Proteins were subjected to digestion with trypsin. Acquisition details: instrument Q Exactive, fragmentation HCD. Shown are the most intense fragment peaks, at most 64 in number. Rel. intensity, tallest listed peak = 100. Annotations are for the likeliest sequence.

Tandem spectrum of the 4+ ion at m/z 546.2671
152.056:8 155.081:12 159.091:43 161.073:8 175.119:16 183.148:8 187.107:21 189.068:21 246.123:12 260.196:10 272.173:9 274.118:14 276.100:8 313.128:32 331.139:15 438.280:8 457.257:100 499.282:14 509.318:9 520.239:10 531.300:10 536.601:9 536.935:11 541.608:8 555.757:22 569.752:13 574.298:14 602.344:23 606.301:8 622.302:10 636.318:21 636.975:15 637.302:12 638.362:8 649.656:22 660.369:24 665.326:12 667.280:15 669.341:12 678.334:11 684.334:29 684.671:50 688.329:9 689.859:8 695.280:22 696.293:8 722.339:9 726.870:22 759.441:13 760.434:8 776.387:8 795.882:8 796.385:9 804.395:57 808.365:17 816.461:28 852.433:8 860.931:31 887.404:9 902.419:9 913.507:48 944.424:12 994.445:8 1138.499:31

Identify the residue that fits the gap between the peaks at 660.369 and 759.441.
The distance between the peaks is 99.072, which fits the residue mass of valine (V), 99.068.

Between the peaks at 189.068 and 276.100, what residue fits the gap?
The residue mass of serine (S) is 87.032, which matches the gap of 87.032.

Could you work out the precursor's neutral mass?
The m/z less the proton mass (1.00728), all multiplied by 4, is 2181.039 Da.

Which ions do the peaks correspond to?
y9^2	457.257
y16^2	804.395
y20^3 iso1	684.671
y9	913.507
imm. W	159.091
int GSW-H2O	313.128
y17^2	860.931
y20^3	684.334
y8	816.461
y6	660.369
b2	189.068
y18^3	636.318
int GSW	331.139
int SW	274.118
y17^3	574.298
y7	759.441
int PG	155.081
int SW-CO	246.123
y19^3	665.326
y16^3 iso1	536.935
y2	260.196
y16^3	536.601
y16-NH3^2 iso1	796.385
y13^2	689.859
y16-NH3^2	795.882
b3	276.100
a2	161.073
y17-NH3^2	852.433

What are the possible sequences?
MGSWLGGDRDGHPGVNGQTLK
Reliability: very high

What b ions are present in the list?
b2 and b3.

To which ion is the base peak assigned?
m/z 457.257 is assigned as y9^2, that is, the last 9 residues (PGVNGQTLK), charge 2+.

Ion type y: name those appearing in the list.
y2, y6, y7, y8, y9, y13, y16, y17, y18, y19 and y20.

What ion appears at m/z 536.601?
m/z 536.601 represents y16^3, namely the last 16 residues (GGDRDGHPGVNGQTLK), charge 3+.